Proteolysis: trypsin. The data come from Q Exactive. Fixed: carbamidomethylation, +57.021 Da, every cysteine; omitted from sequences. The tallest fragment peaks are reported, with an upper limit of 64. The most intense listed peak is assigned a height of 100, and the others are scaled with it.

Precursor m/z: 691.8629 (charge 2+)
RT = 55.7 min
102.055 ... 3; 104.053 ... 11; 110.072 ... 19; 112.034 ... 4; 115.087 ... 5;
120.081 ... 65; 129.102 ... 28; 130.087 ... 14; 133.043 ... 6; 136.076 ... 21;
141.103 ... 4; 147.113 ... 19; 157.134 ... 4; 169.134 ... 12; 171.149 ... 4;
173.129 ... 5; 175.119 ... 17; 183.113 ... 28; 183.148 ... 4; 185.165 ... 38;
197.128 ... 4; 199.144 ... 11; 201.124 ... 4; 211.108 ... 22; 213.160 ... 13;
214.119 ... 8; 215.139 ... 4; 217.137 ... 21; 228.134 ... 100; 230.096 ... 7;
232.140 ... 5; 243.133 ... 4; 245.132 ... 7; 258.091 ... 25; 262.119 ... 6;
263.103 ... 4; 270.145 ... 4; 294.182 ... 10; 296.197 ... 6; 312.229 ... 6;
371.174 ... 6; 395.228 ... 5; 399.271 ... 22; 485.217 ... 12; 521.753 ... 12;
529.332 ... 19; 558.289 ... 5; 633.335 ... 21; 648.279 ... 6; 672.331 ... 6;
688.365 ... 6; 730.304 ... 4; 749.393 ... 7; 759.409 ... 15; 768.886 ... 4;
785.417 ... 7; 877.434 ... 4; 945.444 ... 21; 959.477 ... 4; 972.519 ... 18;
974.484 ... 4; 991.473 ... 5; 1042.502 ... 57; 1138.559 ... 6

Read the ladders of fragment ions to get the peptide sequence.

Precursor at m/z 691.8629 and 2+, hence neutral mass 1381.711 Da.

With water plus a proton (19.018) as the starting point, the y ladder from the C-terminus reads:
y1 147.113: +128.095 = K
y2 294.182: +147.069 = F
y3 395.228: +101.046 = T
y4 558.289: +163.061 = Y
y5 672.331: +114.042 = N
y6 785.417: +113.086 = L/I
y7 945.444: +160.027 = C(+57.02)
y8 1042.502: +97.058 = P
Subtracting the last y ion from MH+: 340.22 = a gap, left open

Sequence with mass gaps: {340.22}PCLNYTFK. Any L could be I.

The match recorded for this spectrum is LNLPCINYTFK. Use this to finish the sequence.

LNL accounts for the 340.22 gap (calc. 340.211).
Whole peptide: calculated 1381.706 Da, measured 1381.711.

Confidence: near certain
Peaks accounted for: 147.11 (y1+ +K) | 294.18 (y2+ +F) | 395.23 (y3+ +T) | 558.29 (y4+ +Y) | 672.33 (y5+ +N) | 785.42 (y6+ +I) | 945.44 (y7+ +C) | 1042.50 (y8+ +P) | 521.75 (y8++) | 228.13 (b2+ +LN) | 129.10 (y1-H2O+) | 130.09 (y1-NH3+) | 1138.56 (y9-NH3+) | 211.11 (b2-NH3+) | 230.10 (int(PC-CO)) | 258.09 (int(PC)) | 371.17 (int(LPC)) | 485.22 (int(NLPC)) | 648.28 (int(PCINY)) | 120.08 (Imm-F) | 133.04 (Imm-C(cam)) | 136.08 (Imm-Y)